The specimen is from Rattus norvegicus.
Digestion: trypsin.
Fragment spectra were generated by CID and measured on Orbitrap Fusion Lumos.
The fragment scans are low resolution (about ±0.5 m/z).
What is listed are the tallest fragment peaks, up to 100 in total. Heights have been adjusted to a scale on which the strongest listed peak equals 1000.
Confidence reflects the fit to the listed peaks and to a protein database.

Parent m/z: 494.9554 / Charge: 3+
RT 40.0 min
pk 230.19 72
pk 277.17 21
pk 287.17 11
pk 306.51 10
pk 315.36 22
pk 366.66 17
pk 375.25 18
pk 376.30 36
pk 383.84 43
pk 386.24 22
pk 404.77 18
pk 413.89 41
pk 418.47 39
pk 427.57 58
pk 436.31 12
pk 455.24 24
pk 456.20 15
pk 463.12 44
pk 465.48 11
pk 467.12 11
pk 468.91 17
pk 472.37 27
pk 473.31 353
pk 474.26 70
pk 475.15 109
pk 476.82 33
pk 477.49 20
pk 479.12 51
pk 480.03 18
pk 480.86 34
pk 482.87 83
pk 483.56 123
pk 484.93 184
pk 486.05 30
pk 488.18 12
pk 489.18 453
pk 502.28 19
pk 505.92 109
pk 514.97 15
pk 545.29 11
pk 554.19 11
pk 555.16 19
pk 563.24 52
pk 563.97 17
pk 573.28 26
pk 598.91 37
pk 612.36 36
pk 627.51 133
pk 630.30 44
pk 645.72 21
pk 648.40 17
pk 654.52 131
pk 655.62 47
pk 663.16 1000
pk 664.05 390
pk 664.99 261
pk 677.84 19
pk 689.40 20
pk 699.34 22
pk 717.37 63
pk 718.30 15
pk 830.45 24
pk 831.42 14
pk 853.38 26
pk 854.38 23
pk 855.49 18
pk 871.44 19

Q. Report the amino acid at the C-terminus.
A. Residue: lysine (K).

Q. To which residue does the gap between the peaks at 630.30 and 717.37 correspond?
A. The spacing of 87.07 matches serine (S), whose residue mass is 87.03.

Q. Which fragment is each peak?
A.
  489.18 precursor-18(3+)
  473.31 y2
  505.92 b8(2+)
  717.37 b6
  630.30 b5
  598.91 y9(2+)
  376.30 y1
  573.28 b4
  853.38 y5
  699.34 b6-18
  718.30 b6 isotope

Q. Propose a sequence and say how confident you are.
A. [+229.1629]-GSQAGSHRPK[+229.1629] (prob. 99%)

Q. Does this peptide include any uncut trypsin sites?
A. There are none.

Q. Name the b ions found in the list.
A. b4, b5, b6 and b8.

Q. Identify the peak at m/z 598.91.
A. The peak at m/z 598.91 is y9(2+): the last 9 residues (SQAGSHRPK), charge 2+.